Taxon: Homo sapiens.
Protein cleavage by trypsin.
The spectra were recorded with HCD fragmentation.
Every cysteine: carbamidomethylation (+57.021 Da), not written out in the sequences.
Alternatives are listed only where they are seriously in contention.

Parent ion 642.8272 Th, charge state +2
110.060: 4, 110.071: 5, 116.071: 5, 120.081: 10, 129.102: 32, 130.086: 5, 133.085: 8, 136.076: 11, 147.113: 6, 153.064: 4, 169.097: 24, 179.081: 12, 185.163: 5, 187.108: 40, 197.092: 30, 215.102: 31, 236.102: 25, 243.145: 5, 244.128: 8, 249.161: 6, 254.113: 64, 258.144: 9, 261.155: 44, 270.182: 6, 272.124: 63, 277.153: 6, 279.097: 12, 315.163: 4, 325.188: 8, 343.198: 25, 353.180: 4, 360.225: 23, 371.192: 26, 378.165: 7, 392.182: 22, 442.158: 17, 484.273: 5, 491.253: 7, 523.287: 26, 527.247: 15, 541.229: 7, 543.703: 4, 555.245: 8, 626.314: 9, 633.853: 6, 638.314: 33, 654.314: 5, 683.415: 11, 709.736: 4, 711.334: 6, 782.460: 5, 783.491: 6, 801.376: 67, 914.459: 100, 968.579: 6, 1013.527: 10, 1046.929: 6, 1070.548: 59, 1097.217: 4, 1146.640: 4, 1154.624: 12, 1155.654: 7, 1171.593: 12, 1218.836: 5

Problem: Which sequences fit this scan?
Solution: (ac)-ATGVLYDYVNK [0.99]

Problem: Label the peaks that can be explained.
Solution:
m/z 129.102: y1-H2O
m/z 130.086: y1-NH3
m/z 136.076: immonium Y
m/z 147.113: y1
m/z 187.108: a2
m/z 197.092: b2-H2O
m/z 215.102: b2
m/z 243.145: y2-H2O
m/z 244.128: a3
m/z 249.161: LY-CO internal
m/z 254.113: b3-H2O
m/z 258.144: TGV internal
m/z 261.155: y2
m/z 270.182: GVL internal
m/z 272.124: b3
m/z 277.153: LY internal
m/z 279.097: YD internal
m/z 343.198: y3-NH3
m/z 353.180: b4-H2O
m/z 360.225: y3
m/z 371.192: b4
m/z 378.165: DYV internal
m/z 392.182: y6-H2O^2+
m/z 442.158: YDY internal
m/z 484.273: b5
m/z 491.253: VLYD internal
m/z 523.287: y4
m/z 541.229: YDYV internal
m/z 555.245: LYDY internal
m/z 638.314: y5
m/z 801.376: y6
m/z 914.459: y7
m/z 1013.527: y8
m/z 1070.548: y9
m/z 1171.593: y10

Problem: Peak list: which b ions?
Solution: b2, b3, b4 and b5.